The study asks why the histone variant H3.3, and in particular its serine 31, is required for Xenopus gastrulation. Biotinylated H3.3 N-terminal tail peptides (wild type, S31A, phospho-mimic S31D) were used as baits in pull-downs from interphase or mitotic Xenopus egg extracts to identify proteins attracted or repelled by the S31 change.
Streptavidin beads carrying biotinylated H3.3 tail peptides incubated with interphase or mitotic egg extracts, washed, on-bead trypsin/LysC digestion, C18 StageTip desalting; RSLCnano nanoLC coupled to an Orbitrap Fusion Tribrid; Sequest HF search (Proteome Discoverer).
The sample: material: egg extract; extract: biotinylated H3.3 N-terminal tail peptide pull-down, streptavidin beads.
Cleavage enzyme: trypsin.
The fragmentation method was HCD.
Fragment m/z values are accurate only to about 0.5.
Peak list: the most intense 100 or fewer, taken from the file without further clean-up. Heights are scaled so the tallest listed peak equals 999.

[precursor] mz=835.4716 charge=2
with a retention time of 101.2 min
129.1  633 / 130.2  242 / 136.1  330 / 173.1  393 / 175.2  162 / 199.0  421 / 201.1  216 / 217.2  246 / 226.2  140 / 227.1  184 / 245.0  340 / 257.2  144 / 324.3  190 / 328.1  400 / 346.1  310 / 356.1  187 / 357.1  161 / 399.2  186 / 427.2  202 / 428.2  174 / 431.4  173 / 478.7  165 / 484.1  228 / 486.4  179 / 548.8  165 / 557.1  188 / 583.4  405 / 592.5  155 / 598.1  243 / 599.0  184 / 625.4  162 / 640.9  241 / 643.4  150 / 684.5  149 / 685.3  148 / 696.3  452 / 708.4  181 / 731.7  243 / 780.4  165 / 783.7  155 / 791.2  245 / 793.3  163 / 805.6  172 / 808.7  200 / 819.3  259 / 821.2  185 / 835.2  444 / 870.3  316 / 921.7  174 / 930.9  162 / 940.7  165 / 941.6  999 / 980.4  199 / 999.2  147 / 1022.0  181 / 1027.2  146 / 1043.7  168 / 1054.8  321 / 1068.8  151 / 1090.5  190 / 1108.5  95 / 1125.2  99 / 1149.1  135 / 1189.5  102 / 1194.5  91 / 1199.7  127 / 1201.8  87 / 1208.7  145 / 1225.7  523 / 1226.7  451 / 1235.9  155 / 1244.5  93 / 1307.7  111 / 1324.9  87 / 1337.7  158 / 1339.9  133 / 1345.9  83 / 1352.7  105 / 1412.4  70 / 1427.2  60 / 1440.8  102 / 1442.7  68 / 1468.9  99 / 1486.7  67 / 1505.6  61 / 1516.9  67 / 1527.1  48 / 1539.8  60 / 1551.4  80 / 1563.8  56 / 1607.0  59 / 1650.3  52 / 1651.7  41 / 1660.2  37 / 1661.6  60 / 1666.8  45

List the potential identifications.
{"DETVGNIASSLPLIIK": "almost certain, 99%"}

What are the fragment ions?
129.1 -> y1-H2O+ | 217.2 -> a2+ | 227.1 -> b2-H2O+ | 245.0 -> b2+ | 328.1 -> b3-H2O+ | 346.1 -> b3+ | 427.2 -> b4-H2O+ | 484.1 -> b5-H2O+ | 486.4 -> y4+ | 583.4 -> y5+ | 598.1 -> b6-H2O+ | 696.3 -> y6+ | 783.7 -> y7+ | 870.3 -> y8+ | 941.6 -> y9+ | 1054.8 -> y10+ | 1208.7 -> y12-NH3+ | 1225.7 -> y12+ | 1226.7 -> y12+ 13C | 1307.7 -> y13-NH3+ | 1324.9 -> y13+ | 1505.6 -> b15-H2O+

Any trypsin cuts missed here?
No missed sites.

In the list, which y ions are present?
y4, y5, y6, y7, y8, y9, y10, y12 and y13.

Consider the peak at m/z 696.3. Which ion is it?
That's y6+ at m/z 696.3, in other words the last 6 residues (LPLIIK), charge 1+.